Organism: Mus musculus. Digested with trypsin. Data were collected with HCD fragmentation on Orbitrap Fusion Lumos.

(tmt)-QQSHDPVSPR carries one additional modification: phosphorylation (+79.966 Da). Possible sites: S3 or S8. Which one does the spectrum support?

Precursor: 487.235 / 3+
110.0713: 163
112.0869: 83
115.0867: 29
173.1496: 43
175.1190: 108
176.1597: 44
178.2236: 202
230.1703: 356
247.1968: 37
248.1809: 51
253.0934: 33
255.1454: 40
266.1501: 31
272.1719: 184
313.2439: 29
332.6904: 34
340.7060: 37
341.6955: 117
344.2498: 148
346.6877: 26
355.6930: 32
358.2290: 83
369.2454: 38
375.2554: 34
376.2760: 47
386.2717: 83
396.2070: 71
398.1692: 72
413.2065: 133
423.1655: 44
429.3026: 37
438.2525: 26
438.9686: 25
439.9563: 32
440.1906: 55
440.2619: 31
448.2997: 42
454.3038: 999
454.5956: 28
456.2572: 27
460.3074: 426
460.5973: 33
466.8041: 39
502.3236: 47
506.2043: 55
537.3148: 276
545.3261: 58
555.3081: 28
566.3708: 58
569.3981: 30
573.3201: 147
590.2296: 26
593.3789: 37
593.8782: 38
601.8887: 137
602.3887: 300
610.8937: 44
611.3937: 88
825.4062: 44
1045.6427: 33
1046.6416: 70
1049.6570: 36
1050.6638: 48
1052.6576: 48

The modification is placed on S8, which gives (tmt)-QQSHDPVS(ph)PR. The assignment to S8 agrees with b5++ at 413.2065, b3 at 573.3201 and b5 at 825.4062, while the assignment to S3 does not.

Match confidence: 99%
Interpreted peaks:
m/z 230.1703: whole tag
m/z 537.3148: y5-H3PO4
m/z 272.1719: y2
m/z 110.0713: imm H
m/z 573.3201: b3
m/z 413.2065: b5++
m/z 175.1190: y1
m/z 112.0869: imm R-NH3
m/z 358.2290: b1
m/z 545.3261: a3
m/z 825.4062: b5
m/z 255.1454: y2-NH3
m/z 355.6930: b4++
m/z 440.2619: y4-H3PO4
m/z 555.3081: b3-H2O
m/z 346.6877: b4-H2O++